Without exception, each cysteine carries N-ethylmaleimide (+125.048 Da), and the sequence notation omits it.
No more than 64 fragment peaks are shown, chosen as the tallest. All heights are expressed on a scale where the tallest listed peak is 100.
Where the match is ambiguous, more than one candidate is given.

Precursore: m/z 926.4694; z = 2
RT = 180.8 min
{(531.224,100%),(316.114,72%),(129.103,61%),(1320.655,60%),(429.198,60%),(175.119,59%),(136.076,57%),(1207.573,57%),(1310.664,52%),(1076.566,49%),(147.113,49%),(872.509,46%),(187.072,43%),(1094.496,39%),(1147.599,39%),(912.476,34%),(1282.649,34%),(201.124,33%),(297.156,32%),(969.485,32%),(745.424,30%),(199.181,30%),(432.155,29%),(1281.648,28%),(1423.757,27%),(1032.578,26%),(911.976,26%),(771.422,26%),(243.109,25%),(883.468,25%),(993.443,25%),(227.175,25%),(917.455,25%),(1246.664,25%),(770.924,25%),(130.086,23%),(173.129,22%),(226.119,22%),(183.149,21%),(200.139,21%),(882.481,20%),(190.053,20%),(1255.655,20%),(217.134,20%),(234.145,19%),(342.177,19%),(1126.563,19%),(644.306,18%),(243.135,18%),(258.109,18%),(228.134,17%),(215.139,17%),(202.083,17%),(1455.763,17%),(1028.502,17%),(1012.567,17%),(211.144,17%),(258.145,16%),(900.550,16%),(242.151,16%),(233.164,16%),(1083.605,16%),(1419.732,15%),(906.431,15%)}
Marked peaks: y(1) +K = 147.113; y(2) +S = 234.145; y(8) = 872.509; y(10) +GM[Oxidation] = 1076.566; y(11) +A = 1147.599; y(12) +Y = 1310.664; y(13) +I = 1423.757; b(2) +GQ[Deamidated] = 187.072; b(3) +E = 316.114; b(4) +L = 429.198; y(1)-H2O = 129.103; y(1)-NH3 = 130.086; y(10)-CH4SO = 1012.567; y(11)-CH4SO = 1083.605; y(12)-CH4SO = 1246.664; immonium Y = 136.076
Peptide: GQ[Deamidated]ELIYAGM[Oxidation]PISEVLSK [98%]
Mods: deamidation on Q2 and oxidation on M9
Chemical formula: C82H134N18O28S
Theoretical neutral mass: 1850.9336 Da
Precursor error: -5.0 ppm
Explained intensity: 34%
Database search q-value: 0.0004

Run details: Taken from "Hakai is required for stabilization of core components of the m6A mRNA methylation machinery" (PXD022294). The sample was sourced from Drosophila melanogaster. The enzyme used for digestion was trypsin. Precursors were fragmented using HCD; instrument: Q Exactive Plus.